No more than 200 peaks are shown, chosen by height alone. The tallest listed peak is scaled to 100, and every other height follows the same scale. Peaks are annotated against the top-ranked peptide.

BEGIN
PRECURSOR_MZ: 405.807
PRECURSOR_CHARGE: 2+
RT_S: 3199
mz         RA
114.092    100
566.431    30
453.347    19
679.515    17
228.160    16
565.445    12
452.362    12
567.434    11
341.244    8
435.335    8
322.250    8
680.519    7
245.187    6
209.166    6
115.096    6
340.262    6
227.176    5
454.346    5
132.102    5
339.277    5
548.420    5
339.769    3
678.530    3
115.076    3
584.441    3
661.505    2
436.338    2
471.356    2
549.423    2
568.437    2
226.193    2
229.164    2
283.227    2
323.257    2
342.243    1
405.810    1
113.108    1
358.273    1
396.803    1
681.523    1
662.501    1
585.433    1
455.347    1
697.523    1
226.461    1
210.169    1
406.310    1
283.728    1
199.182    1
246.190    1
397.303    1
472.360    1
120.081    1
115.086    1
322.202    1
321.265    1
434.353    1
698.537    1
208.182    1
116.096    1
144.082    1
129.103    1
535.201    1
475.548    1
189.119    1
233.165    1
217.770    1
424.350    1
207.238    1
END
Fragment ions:
y1-H2O	114.092
y1-H2O 13C	115.096
y1	132.102
a2	199.182
b2-H2O	209.166
b2-H2O 13C	210.169
b2	227.176
y2	245.187
y2 13C	246.190
b3-H2O	322.250
b3-H2O 13C	323.257
b3	340.262
y3	358.273
precursor-H2O++	396.803
precursor-H2O++ 13C	397.303
precursor++	405.810
precursor++ 13C	406.310
b4-H2O	435.335
b4-H2O 13C	436.338
b4	453.347
b4 13C	454.346
b4 13C2	455.347
y4	471.356
y4 13C	472.360
b5-H2O	548.420
b5-H2O 13C	549.423
b5	566.431
b5 13C	567.434
b5 13C2	568.437
y5	584.441
b6-H2O	661.505
b6	679.515
b6 13C	680.519
b6 13C2	681.523
y6	697.523
Possible identities:
* LIIILIL, 10%
* LLLLLLL, 5%
* LLILLLL, 5%
* LLLILLL, 5%
Observed mass: 809.599 Da

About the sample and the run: Digestion protease: trypsin. Fragmentation | HCD.